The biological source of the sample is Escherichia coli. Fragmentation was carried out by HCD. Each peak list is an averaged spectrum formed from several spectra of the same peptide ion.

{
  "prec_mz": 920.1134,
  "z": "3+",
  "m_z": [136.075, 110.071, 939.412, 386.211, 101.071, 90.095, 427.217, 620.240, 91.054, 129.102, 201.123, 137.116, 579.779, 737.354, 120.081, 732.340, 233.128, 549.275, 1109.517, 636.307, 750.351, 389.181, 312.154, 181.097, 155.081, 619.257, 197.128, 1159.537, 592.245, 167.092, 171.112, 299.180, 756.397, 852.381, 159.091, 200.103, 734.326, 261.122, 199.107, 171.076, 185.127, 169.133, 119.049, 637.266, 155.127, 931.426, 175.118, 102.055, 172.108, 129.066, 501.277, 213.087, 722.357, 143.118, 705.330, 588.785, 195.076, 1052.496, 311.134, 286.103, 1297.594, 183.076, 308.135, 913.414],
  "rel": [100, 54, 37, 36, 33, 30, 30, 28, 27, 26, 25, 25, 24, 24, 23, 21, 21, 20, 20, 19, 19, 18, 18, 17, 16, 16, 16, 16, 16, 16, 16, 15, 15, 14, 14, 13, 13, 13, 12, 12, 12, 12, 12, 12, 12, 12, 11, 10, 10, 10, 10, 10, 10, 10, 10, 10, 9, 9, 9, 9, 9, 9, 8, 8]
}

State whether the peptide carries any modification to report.
Yes, it has a heavy SILAC label on K27.

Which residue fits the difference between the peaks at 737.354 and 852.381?
The gap equals 115.027 and corresponds to aspartate (D), which has a residue mass of 115.027.

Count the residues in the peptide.
The peptide has 27 residues.

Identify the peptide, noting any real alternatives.
1. QAQDGHLPTLDLTASTGISDTSYSGSK(+8) - 0.99

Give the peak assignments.
101.07 is a1+, 110.07 is imm(H), 136.08 is imm(Y), 137.12 is y1-H2O+, 143.12 is int GI-CO, 155.13 is y1+, 171.11 is int GI, 172.11 is a2+, 181.10 is int PT-H2O, 183.08 is b2-NH3+, 199.11 is int PT, 200.10 is b2+, 201.12 is int IS, 299.18 is y3+, 311.13 is b3-NH3+, 386.21 is y4+, 427.22 is int PTLD, 549.28 is y5+, 579.78 is b11-H2O++, 588.79 is b11++, 619.26 is b6-H2O+, 620.24 is b6-NH3+, 636.31 is y6+, 637.27 is b6+, 722.36 is b14-H2O++, 732.34 is b7-H2O+, 737.35 is y7+, 750.35 is b7+, 852.38 is y8+, 931.43 is b9-NH3+, 939.41 is y9+, 1052.50 is y10+, 1109.52 is y11+, 1159.54 is b11-NH3+, 1297.59 is y13+

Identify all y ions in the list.
y1, y3, y4, y5, y6, y7, y8, y9, y10, y11 and y13.

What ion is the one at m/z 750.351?
Ion b7+ is the peak at m/z 750.351: the first 7 residues (QAQDGHL), charge 1+.

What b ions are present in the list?
b2, b6, b7 and b11.